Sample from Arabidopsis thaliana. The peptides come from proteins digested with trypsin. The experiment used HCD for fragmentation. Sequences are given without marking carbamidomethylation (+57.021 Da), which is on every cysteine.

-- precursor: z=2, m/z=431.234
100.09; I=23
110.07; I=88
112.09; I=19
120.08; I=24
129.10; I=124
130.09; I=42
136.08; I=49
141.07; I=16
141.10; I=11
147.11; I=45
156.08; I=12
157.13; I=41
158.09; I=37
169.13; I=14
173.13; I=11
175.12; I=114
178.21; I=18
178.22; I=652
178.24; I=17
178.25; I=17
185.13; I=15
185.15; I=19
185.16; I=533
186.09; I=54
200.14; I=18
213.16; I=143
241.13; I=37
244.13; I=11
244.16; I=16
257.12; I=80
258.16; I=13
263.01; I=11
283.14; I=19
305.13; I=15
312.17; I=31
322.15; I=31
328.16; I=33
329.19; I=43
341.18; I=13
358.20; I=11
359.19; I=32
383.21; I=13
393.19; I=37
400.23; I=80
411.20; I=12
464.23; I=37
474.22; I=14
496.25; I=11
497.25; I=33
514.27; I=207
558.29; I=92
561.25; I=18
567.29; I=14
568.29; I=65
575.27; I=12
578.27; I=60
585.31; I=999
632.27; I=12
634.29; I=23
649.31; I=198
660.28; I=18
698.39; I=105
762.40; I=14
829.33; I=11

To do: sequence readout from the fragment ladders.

For precursor m/z 431.234 and charge 2+: neutral mass 860.453 Da.

From the C-terminus, the y series, with water plus one proton (19.018) as its origin:
y1 175.12: +156.10 = R
y2 322.15: +147.03 = M(+15.99)
y3 393.19: +71.04 = A
y4 464.23: +71.04 = A
y5 578.27: +114.04 = N
y6 649.31: +71.04 = A
Spacing between the final y ion and MH+: 212.15 = possibly L/I + V (order not shown)

These singly charged ions give only part of the sequence: [212.15]ANAAM[+15.9949]R.

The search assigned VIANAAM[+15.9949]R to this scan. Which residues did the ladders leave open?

212.15 = VI (calculated 212.152)
Calculated mass 860.454 Da; observed 860.453 Da.

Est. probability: 99%
Peak labels: [(112.09, "immonium R-NH3"), (158.09, "y1-NH3"), (175.12, "y1"), (185.16, "a2"), (213.16, "b2"), (257.12, "internal ANA"), (258.16, "y2-CH4SO"), (305.13, "y2-NH3"), (322.15, "y2"), (328.16, "internal ANAA"), (329.19, "y3-CH4SO"), (393.19, "y3"), (400.23, "y4-CH4SO"), (464.23, "y4"), (514.27, "y5-CH4SO"), (561.25, "y5-NH3"), (578.27, "y5"), (585.31, "y6-CH4SO"), (649.31, "y6"), (698.39, "y7-CH4SO")]